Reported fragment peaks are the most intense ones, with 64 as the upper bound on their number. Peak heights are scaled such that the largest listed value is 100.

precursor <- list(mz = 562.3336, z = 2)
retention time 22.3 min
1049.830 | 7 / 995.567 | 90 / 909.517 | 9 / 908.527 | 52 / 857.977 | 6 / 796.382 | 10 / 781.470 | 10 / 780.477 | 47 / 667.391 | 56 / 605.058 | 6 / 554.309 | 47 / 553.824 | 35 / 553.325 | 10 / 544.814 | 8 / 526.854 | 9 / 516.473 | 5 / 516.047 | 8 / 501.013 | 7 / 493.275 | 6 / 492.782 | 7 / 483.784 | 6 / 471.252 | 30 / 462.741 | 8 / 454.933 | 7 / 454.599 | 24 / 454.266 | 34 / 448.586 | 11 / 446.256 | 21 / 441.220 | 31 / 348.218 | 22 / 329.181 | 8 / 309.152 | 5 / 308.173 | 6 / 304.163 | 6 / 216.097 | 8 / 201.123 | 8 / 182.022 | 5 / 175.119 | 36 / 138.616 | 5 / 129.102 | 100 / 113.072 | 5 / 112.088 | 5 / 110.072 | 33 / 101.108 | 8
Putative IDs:
  KSQLIIHQ[Deamidated]R (prob. 50%)
  KSQLLLHQ[Deamidated]R (prob. 50%)
These differ only by I and L, which have the same mass.
Precursor neutral mass: 1122.653 Da
Peak assignments (top candidate): a1 at 101.108 | imm H at 110.072 | imm R-NH3 at 112.088 | y1 at 175.119 | internal-SQ at 216.097 | y2 at 304.163 | internal-SQL at 329.181 | y3 at 441.220 | y7-NH3 2+ at 446.256 | internal-IIHQ[Deamidated] at 493.275 | parent-H2O 2+ at 553.325 | parent-NH3 2+ at 553.824 | y4 at 554.309 | y5 at 667.391 | y6 at 780.477 | y7 at 908.527 | y8 at 995.567

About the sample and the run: The material is from Homo sapiens. The sample: strain: HCC1143; material: cells; extract: HLA class I bound peptides (immunoprecipitation); method: Q Exactive. Which fragmentation method? HCD.